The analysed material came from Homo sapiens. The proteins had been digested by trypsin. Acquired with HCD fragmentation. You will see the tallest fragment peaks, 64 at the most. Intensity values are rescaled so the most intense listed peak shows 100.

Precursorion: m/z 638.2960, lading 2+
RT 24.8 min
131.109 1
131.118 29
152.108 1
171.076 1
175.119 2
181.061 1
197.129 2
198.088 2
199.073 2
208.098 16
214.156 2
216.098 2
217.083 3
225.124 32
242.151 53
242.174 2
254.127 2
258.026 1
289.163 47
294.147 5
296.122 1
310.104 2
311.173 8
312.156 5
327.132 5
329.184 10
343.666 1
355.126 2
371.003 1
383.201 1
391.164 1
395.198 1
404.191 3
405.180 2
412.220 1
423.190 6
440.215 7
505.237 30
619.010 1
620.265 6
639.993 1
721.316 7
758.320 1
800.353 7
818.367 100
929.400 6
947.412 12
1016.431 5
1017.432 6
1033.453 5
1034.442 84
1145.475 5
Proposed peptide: LQSQ(deam)PTDTDGGR - almost certain, 99%
Mods: deamidation on Q4
Calculated monoisotopic mass: 1274.5739 Da
Precursor mass error: +2.8 ppm
Protein match: WD repeat-containing protein 44 (WDR44, Q5JSH3)
Organism: Homo sapiens
Precursor neutral mass: 1274.577 Da
Stretches of unproven order: L1-Q2
Peak identities:
175.119	y1 +R
289.163	y3 +GG
404.191	y4 +D
505.237	y5 +T
620.265	y6 +D
721.316	y7 +T
818.367	y8 +P
947.412	y9 +Q(deam)
1034.442	y10 +S
242.151	b2 +LQ
329.184	b3 +S
800.353	y8-H2O
929.400	y9-H2O
1016.431	y10-H2O
1145.475	y11-NH3
225.124	b2-NH3
311.173	b3-H2O
312.156	b3-NH3
440.215	b4-H2O
214.156	a2
198.088	internal-QS-H2O
199.073	internal-SQ(deam)-H2O
216.098	internal-QS
217.083	internal-SQ(deam)
1017.432	y10-H2O iso1